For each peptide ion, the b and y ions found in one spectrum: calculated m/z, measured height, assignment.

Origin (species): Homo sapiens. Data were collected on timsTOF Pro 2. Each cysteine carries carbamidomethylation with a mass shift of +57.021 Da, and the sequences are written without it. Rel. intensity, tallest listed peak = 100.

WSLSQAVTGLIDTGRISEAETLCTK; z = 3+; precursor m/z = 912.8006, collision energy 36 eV
1275.6576 → 42.31 = y24^2
1232.1416 → 77.69 = y23^2
1175.5996 → 56.93 = y22^2
1108.5634 → 78.47 = b21^2
1068.0543 → 73.10 = y20^2
1032.5358 → 100.00 = y19^2
983.0015 → 63.87 = y18^2
951.4452 → 38.45 = y8
932.4777 → 99.22 = y17^2
873.4465 → 89.99 = b8
772.3988 → 66.94 = b7
751.3655 → 44.60 = y6
733.3694 → 99.22 = y13^2
673.3304 → 57.71 = b6
654.3348 → 66.16 = y11^2
602.2933 → 84.62 = b5
474.2347 → 70.75 = b4
387.2027 → 76.17 = b3
274.1186 → 64.60 = b2

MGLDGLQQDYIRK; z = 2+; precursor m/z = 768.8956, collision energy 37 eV
1235.6378 → 89.40 = y10
1120.6110 → 92.29 = y9
1063.5895 → 47.12 = y8
958.4299 → 31.74 = b9
950.5054 → 58.64 = y7
843.4029 → 100.00 = b8
822.4468 → 61.52 = y6
579.3613 → 72.12 = y4
417.1802 → 43.26 = b4

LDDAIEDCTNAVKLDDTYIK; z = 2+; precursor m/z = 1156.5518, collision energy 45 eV
1380.7369 → 100.00 = y12
995.5408 → 92.04 = y8
754.3618 → 65.92 = y6
639.3348 → 25.00 = y5
524.3079 → 12.50 = y4
423.2602 → 62.50 = y3

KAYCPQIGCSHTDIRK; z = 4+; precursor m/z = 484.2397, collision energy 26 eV
1073.5156 → 24.68 = y9
856.4636 → 37.23 = y7
769.4315 → 36.82 = y6
632.3726 → 29.30 = y5
593.8035 → 49.78 = y10^2
537.2615 → 100.00 = y9^2
531.3250 → 16.32 = y4
523.2333 → 46.44 = b4
508.7507 → 74.46 = y8^2

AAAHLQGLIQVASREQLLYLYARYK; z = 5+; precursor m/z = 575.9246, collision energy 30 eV
976.5251 → 22.30 = y7
887.4860 → 69.78 = y14^2
813.4617 → 48.93 = y6
773.4285 → 47.49 = b15^2
762.4257 → 17.98 = b8
700.3777 → 35.96 = y5
665.8795 → 57.57 = y10^2
649.3416 → 58.98 = b7
592.3202 → 50.34 = b6
551.8220 → 6.48 = b11^2
537.3143 → 34.52 = y4
502.2878 → 100.00 = b10^2
464.2616 → 64.01 = b5